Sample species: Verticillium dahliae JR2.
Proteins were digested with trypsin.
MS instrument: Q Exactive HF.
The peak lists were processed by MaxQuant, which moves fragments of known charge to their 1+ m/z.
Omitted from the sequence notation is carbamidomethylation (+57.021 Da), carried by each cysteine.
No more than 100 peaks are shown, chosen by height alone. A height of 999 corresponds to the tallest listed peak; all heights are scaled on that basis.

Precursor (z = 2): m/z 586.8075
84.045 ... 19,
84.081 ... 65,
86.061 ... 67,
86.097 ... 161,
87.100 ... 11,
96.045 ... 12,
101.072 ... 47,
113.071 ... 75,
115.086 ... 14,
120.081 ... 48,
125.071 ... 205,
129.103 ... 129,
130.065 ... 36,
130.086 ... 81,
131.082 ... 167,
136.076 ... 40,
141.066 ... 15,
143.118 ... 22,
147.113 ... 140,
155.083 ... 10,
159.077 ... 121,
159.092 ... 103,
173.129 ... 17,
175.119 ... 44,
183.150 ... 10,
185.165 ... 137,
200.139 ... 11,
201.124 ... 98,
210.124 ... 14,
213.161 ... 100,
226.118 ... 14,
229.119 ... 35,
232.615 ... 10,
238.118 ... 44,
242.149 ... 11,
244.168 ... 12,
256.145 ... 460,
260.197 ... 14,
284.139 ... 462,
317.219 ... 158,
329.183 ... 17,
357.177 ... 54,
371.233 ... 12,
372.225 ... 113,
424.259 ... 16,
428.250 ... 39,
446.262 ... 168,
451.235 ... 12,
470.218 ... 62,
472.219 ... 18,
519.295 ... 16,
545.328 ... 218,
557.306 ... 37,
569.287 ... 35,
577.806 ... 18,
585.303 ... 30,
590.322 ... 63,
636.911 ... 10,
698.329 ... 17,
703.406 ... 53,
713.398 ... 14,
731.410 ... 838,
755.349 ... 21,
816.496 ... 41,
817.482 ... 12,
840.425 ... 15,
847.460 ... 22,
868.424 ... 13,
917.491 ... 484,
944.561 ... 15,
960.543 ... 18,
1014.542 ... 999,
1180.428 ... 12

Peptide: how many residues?
Residue count: 10.

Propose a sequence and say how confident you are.
GTPWWVEGLK [high]

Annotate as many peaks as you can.
147.113 [y1 +K] | 260.197 [y2 +L] | 317.219 [y3 +G] | 446.262 [y4 +E] | 545.328 [y5 +V] | 731.410 [y6 +W] | 917.491 [y7 +W] | 1014.542 [y8 +P] | 159.077 [b2 +GT] | 129.103 [y1-18] | 130.086 [y1-17] | 428.250 [y4-18] | 713.398 [y6-18] | 141.066 [b2-18] | 238.118 [b3-18] | 131.082 [a2] | 577.806 [prec-18^2+] | 201.124 [internal VE-28] | 229.119 [internal VE] | 256.145 [internal PW-28] | 284.139 [internal PW] | 470.218 [internal PWW] | 472.219 [internal WVEG] | 569.287 [internal PWWV] | 698.329 [internal PWWVE] | 755.349 [internal PWWVEG] | 84.045 [imm E-18] | 84.081 [imm K-17] | 86.097 [imm L/I] | 159.092 [imm W] | 87.100 [imm L/I M+1]

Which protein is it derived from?
DUF2264 domain-containing protein (BJF96_g5949, A0AA44WH39), residues 94 to 103; the same sequence is also encoded elsewhere (other genes: 1).

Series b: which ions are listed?
b2.

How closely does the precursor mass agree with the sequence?
The theoretical m/z is 586.8086, which gives an error of -1.8 ppm.

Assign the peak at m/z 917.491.
m/z 917.491 is identified as y7, representing the last 7 residues (WWVEGLK), charge 1+.